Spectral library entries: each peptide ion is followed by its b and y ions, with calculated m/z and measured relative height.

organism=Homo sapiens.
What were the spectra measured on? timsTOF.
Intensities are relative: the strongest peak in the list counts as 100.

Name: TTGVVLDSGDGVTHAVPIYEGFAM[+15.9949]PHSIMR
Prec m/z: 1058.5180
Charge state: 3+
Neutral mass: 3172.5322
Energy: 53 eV
#peak_mz	Rel. Int.	Annotation
359.193	66	b4
458.261	41	b5
506.276	47	y4
571.345	33	b6
581.778	60	y10++
643.334	100	y5
705.847	20	b15++
740.387	54	y6
755.381	48	b16++
832.900	67	y14++
860.449	64	b18++
1002.474	39	b11
1217.583	46	b24++
1358.646	20	y25++
1378.155	77	b27++
1408.181	58	y26++
END

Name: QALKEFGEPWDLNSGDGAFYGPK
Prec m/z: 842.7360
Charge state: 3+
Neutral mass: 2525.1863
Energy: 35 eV
#peak_mz	Rel. Int.	Annotation
301.187	43	y3
441.282	63	b4
464.250	42	y4
556.754	80	y11++
593.798	71	b10++
611.319	83	y5
651.312	100	b11++
670.810	79	y13++
707.854	72	b12++
717.393	50	b6
739.377	44	y7
854.404	59	y8
876.897	51	y16++
903.457	41	b8
911.426	45	y9
998.458	86	y10
1112.501	72	y11
1113.510	37	b20++
1186.589	50	b10
1225.585	43	y12
END

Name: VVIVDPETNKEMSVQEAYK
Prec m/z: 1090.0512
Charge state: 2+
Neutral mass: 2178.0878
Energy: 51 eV
#peak_mz	Rel. Int.	Annotation
381.213	81	y3
526.324	39	b5
638.314	40	y5
737.383	100	y6
824.415	53	y7
955.455	46	y8
1084.498	7	y9
1224.647	18	b11
1326.636	7	y11
END

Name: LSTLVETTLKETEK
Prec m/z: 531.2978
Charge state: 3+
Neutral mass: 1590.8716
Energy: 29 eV
#peak_mz	Rel. Int.	Annotation
506.246	100	y4
539.785	92	y9++
589.319	56	y10++
634.341	100	y5
696.385	86	y12++
739.901	80	y13++
747.425	82	y6
848.472	77	y7
949.520	10	y8
1078.563	73	y9
1177.631	24	y10
END

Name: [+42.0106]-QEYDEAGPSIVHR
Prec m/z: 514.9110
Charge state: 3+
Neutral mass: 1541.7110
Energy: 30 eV
#peak_mz	Rel. Int.	Annotation
312.178	26	y2
354.711	34	y6++
383.222	15	y7++
411.246	100	y3
524.330	54	y4
611.362	68	y5
708.415	28	y6
765.437	48	y7
778.289	12	b6
835.310	5	b7
836.474	9	y8
965.516	4	y9
1019.395	10	b9
END

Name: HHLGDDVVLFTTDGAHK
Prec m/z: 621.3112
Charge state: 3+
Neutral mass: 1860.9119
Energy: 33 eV
#peak_mz	Rel. Int.	Annotation
275.125	28	b2
284.172	27	y2
338.146	24	b6++
355.209	25	y3
388.209	10	b3
412.230	17	y4
437.214	28	b8++
438.714	31	y8++
495.256	22	y9++
527.257	16	y5
560.258	21	b5
567.291	22	b10++
628.305	31	y6
668.338	21	b12++
675.284	49	b6
729.353	28	y7
774.353	90	b7
794.404	16	y15++
858.410	17	b16++
873.421	60	b8
876.421	100	y8
986.505	39	b9
989.505	26	y9
1088.573	3	y10
1133.574	31	b10
END

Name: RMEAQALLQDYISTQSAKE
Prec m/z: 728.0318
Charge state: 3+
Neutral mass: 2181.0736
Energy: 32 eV
#peak_mz	Rel. Int.	Annotation
276.155	29	y2
308.647	40	b5++
344.166	69	b6++
400.708	71	b7++
457.250	55	b8++
578.793	55	b10++
616.287	43	b5
635.302	34	y11++
660.324	86	b11++
687.324	66	b6
691.844	43	y12++
750.363	100	y7
760.382	88	b13++
800.408	69	b7
810.906	7	b14++
863.447	42	y8
883.452	24	y16++
913.492	46	b8
947.973	55	y17++
953.970	36	b17++
1026.510	29	y9
1041.551	41	b9
1141.537	46	y10
1269.596	15	y11
1319.641	25	b11
END

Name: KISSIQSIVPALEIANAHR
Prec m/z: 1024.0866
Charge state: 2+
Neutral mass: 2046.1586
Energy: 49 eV
#peak_mz	Rel. Int.	Annotation
312.178	47	y2
416.250	37	b4
497.258	86	y4
529.334	81	b5
568.295	50	y5
657.393	75	b6
681.379	17	y6
744.425	100	b7
810.422	32	y7
857.509	88	b8
923.506	42	y8
956.578	86	b9
994.543	42	y9
1091.596	75	y10
1124.667	16	b11
1190.664	45	y11
1237.751	50	b12
1303.748	60	y12
1390.780	24	y13
1518.839	37	y14
END

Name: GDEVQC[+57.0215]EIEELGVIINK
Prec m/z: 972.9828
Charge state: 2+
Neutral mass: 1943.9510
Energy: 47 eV
#peak_mz	Rel. Int.	Annotation
401.167	62	b4
529.225	18	b5
643.414	20	y6
689.256	100	b6
1256.710	92	y11
1416.740	64	y12
END

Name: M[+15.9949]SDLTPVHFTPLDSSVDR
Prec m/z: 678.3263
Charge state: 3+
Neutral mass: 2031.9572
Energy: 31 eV
#peak_mz	Rel. Int.	Annotation
235.075	71	b2
350.102	63	b3
389.214	100	y3
444.725	72	y8++
449.210	27	b8++
463.186	56	b4
495.249	86	y9++
522.745	78	b9++
563.278	53	y5
564.233	25	b5
573.268	98	b10++
637.312	37	y11++
678.305	57	y6
678.337	56	b12++
686.846	41	y12++
735.373	94	y13++
760.355	49	b7
785.897	47	y14++
791.389	24	y7
842.439	79	y15++
888.442	66	y8
899.952	76	y16++
943.468	54	y17++
989.490	61	y9
1044.482	17	b9
1136.558	17	y10
1145.530	28	b10
END

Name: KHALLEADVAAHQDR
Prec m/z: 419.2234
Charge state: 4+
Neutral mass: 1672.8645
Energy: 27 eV
#peak_mz	Rel. Int.	Annotation
266.161	27	b2
313.654	100	y5++
337.198	33	b3
349.172	52	y6++
418.204	71	y3
450.282	41	b4
456.220	39	y8++
491.739	54	y9++
555.263	30	y4
556.260	52	y10++
563.366	57	b5
626.300	24	y5
697.338	64	y6
911.433	24	y8
982.470	45	y9
END